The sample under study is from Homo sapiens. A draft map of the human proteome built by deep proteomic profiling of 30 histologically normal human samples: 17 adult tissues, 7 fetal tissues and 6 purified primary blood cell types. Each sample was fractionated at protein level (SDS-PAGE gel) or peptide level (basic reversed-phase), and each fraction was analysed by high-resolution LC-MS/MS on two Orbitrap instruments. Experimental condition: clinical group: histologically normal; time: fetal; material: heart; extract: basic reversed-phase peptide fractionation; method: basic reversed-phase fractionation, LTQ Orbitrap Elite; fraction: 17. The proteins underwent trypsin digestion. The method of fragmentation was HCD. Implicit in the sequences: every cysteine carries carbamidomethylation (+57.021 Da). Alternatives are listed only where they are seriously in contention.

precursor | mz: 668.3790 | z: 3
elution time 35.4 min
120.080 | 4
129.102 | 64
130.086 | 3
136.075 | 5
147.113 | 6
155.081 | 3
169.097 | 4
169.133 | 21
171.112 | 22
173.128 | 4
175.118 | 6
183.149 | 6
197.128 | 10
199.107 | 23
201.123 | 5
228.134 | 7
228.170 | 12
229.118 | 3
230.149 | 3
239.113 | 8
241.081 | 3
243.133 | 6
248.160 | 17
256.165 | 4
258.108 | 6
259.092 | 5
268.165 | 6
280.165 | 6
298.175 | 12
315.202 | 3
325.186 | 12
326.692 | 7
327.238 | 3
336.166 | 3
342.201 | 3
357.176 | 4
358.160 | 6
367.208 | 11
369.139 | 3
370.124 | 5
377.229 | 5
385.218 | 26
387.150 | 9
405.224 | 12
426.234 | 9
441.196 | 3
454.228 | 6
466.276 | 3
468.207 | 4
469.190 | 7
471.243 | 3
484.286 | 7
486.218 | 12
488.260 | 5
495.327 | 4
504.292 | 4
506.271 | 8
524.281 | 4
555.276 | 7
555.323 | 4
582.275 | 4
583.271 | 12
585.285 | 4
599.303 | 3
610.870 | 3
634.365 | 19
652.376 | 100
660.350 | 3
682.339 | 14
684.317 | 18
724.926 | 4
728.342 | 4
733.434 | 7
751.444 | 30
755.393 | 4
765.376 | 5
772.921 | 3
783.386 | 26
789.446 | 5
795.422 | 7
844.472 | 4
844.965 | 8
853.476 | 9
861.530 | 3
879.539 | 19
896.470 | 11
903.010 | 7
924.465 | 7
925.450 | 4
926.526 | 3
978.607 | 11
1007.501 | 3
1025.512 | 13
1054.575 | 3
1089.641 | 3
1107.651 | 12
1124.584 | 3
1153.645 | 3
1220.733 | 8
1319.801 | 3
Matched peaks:
y1 147.113
y2 248.160
y3 385.218
y4 484.286
y5 555.323
y6 652.376
y6²⁺ 326.692
y7 751.444
y8 879.539
y9 978.607
y10 1107.651
y11 1220.733
y11²⁺ 610.870
y12 1319.801
y13²⁺ 724.926
y14²⁺ 789.446
y15²⁺ 853.476
y16²⁺ 903.010
b2 199.107
b3 298.175
b4 426.234
b5 555.276
b6 684.317
b7 783.386
b8 896.470
b9 1025.512
b10 1124.584
y1-H2O 129.102
y1-NH3 130.086
y2-H2O 230.149
y3-H2O 367.208
y4-H2O 466.276
y6-H2O 634.365
y7-H2O 733.434
y8-H2O 861.530
y10-H2O 1089.641
y15-H2O²⁺ 844.472
y15-NH3²⁺ 844.965
b3-H2O 280.165
b7-H2O 765.376
b9-H2O 1007.501
a2 171.112
a7 755.393
internal PA 169.097
internal PV-CO 169.133
internal PV 197.128
internal EV-CO 201.123
internal VQ 228.134
internal VK 228.170
internal EV 229.118
internal HT 239.113
internal EE-H2O 241.081
internal IE 243.133
internal QE 258.108
internal EE 259.092
internal VPA 268.165
internal PVQ 325.186
internal VKV 327.238
internal EVI 342.201
internal VQE 357.176
internal EEV 358.160
internal QEE-H2O 369.139
internal QEE 387.150
internal PAVH 405.224
internal PVQE 454.228
internal EEVI 471.243
internal VQEE 486.218
internal PAVHT 506.271
internal PVQEE 583.271
internal PVQEEV 682.339
Best match: TPVQEEVIEVKVPAVHTK
Reliability: near certain, 99%
PTMs: none
Molecular formula: C90H151N23O28
Monoisotopic mass: 2002.1099 Da
Matched intensity: 86%
Bonds covered: 16 of 17
Species: Homo sapiens
Neutral mass: 2002.115 Da
Order taken from the database: T1-P2